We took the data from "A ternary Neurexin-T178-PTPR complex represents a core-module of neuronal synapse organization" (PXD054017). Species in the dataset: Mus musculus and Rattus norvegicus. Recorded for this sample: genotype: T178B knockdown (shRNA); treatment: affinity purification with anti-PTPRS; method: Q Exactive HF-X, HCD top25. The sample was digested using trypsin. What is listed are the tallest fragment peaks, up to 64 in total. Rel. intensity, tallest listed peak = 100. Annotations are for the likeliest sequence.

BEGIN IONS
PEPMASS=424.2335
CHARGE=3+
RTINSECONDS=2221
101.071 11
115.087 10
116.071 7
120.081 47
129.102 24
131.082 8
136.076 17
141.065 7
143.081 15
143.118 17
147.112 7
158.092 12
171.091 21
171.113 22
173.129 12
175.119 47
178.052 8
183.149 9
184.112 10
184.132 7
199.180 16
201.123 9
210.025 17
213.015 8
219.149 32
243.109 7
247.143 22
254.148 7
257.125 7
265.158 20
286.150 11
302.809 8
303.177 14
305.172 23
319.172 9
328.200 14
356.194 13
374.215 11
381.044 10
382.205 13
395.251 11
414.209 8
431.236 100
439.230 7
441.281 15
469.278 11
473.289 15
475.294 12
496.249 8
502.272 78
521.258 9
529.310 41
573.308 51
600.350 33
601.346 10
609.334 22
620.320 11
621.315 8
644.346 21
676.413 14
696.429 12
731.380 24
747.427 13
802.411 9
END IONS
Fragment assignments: y1 +R = 175.119, y2 +Q = 303.177, y3 +A = 374.215, y4 +G = 431.236, y5 +A = 502.272, y6 +A = 573.308, y7 +A = 644.346, y8 +S = 731.380, y9 +A = 802.411, b2 +LG = 171.113, b5 +AGG = 356.194, b6 +L = 469.278, y1-NH3 = 158.092, y2-NH3 = 286.150, y4-NH3 = 414.209, b8-H2O = 609.334, a2 = 143.118, a5 = 328.200, a6 = 441.281, internal AA-CO = 115.087, internal AA = 143.081, internal GAGG = 243.109, internal GAQ = 257.125, imm. Q = 101.071
Matches:
* LGAGGLASAAAGAQR (0.99)
Calculated mass: 1269.6789 Da
Precursor error: -0.2 ppm
Bond coverage: 11 of 14
Protein match: Proline-rich transmembrane protein 1 (Prrt1, Q6MG82)
Protein's organism: Rattus norvegicus
Residues whose order the peaks leave open: L1-G2, A3-G5